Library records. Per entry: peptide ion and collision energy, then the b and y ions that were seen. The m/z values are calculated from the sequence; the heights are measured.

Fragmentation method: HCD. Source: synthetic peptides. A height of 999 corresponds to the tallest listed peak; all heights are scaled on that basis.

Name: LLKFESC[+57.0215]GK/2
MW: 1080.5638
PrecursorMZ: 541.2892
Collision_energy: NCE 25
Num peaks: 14
147.11 30 y1
204.13 30 y2
227.18 160 b2
355.27 40 b3
364.16 20 y3
428.21 999 y7++
451.20 90 y4
484.75 290 y8++
502.34 60 b4
580.24 160 y5
631.38 30 b5
727.31 579 y6
855.40 410 y7
968.49 40 y8

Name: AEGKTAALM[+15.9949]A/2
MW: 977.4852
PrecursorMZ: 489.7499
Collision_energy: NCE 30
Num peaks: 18
201.09 539 b2
237.09 769 y2
244.13 50 b5++
258.11 40 b3
315.17 60 b7++
350.17 100 y3
371.71 100 b8++
386.20 50 b4
421.21 20 y4
445.23 60 b9++
487.25 30 b5
492.25 40 y5
558.29 100 b6
629.33 450 b7
721.39 40 y7
742.41 999 b8
778.41 430 y8
889.44 30 b9

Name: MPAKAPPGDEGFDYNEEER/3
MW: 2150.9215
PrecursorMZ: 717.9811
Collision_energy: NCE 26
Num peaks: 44
175.12 90 y1
229.10 60 b2
300.14 60 b3
304.16 110 y2
338.65 10 y5++
347.19 10 b7++
420.18 50 y6++
428.23 90 b4
433.20 270 y3
477.69 50 y7++
497.74 300 b10++
499.27 200 b5
526.25 390 b11++
551.23 170 y8++
562.25 220 y4
579.74 110 y9++
596.32 80 b6
599.78 270 b12++
644.26 60 y10++
657.30 529 b13++
676.29 539 y5
738.83 100 b14++
750.40 70 b8
778.81 90 y13++
795.85 50 b15++
827.34 380 y14++
839.35 589 y6
860.37 30 b16++
862.86 60 y15++
865.42 130 b9
924.89 20 b17++
926.90 50 y16++
954.38 999 y7
962.42 250 y17++
989.41 20 b18++
994.47 180 b10
1010.95 859 y18++
1051.49 270 b11
1101.45 230 y8
1158.47 300 y9
1198.56 50 b12
1287.51 50 y10
1313.58 50 b13
1653.67 20 y14